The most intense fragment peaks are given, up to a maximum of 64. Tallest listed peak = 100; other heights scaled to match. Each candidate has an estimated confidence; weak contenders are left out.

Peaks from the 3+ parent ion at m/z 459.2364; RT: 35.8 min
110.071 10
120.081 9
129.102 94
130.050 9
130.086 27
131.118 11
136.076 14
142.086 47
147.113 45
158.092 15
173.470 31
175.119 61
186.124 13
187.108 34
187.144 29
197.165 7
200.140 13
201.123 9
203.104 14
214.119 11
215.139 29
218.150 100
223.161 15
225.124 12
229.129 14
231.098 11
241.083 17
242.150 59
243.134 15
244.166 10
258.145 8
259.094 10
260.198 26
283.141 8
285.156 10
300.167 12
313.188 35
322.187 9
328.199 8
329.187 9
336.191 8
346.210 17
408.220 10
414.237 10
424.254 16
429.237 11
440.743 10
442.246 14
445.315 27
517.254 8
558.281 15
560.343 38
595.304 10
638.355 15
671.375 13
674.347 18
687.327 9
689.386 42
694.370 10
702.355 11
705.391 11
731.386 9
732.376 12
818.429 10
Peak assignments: 147.113 (y1+) | 260.198 (y2+) | 445.315 (y4+) | 223.161 (y4++) | 560.343 (y5+) | 689.386 (y6+) | 818.429 (y7+) | 595.304 (y10++) | 429.237 (b3+) | 558.281 (b4+) | 687.327 (b5+) | 129.102 (y1-H2O+) | 130.086 (y1-NH3+) | 671.375 (y6-H2O+) | 336.191 (y6-H2O++) | 142.086 (b2-NH3++) | 414.237 (int DGKL)
Ranking:
#1 K(cm)LEEEEDGKLK	medium, 75%
#2 something unlisted	very low, 25%

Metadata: Sample from Homo sapiens. Experimental condition: material: immortalized podocytes, streptavidin pulldown; treatment: BioID bait Rac1; genotype: nucleotide-free mutant. Proteolytic enzyme: trypsin. MS used: Orbitrap Fusion.